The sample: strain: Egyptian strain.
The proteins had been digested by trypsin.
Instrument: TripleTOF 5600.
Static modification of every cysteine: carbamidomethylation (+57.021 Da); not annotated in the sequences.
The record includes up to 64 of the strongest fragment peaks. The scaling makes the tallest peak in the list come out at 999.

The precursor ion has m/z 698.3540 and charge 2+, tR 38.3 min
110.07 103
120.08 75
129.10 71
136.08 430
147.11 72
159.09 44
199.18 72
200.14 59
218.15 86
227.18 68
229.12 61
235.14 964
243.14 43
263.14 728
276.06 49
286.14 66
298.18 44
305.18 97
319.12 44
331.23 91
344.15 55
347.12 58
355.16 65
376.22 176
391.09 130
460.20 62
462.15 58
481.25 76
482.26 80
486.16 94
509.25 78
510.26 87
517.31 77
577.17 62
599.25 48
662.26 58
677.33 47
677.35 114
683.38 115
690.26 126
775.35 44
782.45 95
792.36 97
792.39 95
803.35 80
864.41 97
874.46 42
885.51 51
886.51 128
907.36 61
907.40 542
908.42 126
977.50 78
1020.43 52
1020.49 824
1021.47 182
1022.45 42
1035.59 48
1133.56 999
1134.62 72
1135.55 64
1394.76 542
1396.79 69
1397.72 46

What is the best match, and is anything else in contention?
{"YVILDDCWLAK": 0.99}

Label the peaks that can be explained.
129.10 -> y1-18 | 136.08 -> imm Y | 147.11 -> y1 | 159.09 -> imm W | 199.18 -> internal IL-28 | 200.14 -> y2-18 | 218.15 -> y2 | 227.18 -> internal IL | 229.12 -> internal LD | 235.14 -> a2 | 263.14 -> b2 | 276.06 -> internal DC | 319.12 -> internal CW-28 | 331.23 -> y3 | 344.15 -> internal LDD | 347.12 -> internal CW | 376.22 -> b3 | 391.09 -> internal DDC | 460.20 -> internal CWL | 462.15 -> internal DCW | 517.31 -> y4 | 577.17 -> internal DDCW | 677.35 -> y5 | 775.35 -> y6-17 | 792.36 -> y6 | 907.40 -> y7 | 1020.49 -> y8 | 1133.56 -> y9

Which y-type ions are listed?
y1, y2, y3, y4, y5, y6, y7, y8 and y9.

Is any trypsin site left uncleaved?
No missed sites.